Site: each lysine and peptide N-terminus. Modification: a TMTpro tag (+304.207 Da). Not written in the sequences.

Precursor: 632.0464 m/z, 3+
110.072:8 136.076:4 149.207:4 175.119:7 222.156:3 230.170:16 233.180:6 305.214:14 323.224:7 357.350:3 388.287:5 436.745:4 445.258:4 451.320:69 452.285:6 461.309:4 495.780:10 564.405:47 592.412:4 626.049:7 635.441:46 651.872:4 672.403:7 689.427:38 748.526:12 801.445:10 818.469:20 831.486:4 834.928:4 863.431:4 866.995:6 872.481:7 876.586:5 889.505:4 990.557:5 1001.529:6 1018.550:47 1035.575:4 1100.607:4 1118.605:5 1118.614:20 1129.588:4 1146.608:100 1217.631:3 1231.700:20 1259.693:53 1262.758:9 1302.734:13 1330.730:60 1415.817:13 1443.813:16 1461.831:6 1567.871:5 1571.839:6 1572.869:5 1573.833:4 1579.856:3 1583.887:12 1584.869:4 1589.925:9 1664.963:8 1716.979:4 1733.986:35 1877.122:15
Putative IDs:
- RLDEAEQLALK (0.50)
- RLDEAEQIALK (0.50)
Marked peaks under the best match: [(1146.608, "b7"), (451.320, "y1"), (1330.730, "b9"), (1259.693, "b8"), (564.405, "y2"), (1018.550, "b6"), (635.441, "y3"), (689.427, "b3"), (1231.700, "a8"), (818.469, "b4"), (1118.614, "a7"), (1443.813, "b10"), (305.214, "cleaved tag"), (1415.817, "y10-H2O"), (1302.734, "y9-H2O"), (748.526, "y4"), (801.445, "b4-NH3"), (626.049, "precursor-H2O+++"), (672.403, "b3-NH3"), (872.481, "b5-NH3"), (1001.529, "b6-NH3"), (990.557, "a6"), (876.586, "y5"), (445.258, "b5++"), (436.745, "b5-NH3++"), (1129.588, "b7-NH3"), (889.505, "b5")]

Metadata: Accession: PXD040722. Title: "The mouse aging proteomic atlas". Organism of origin: Mus musculus. Proteolysis: trypsin. Instrument for these spectra: Orbitrap Fusion Lumos.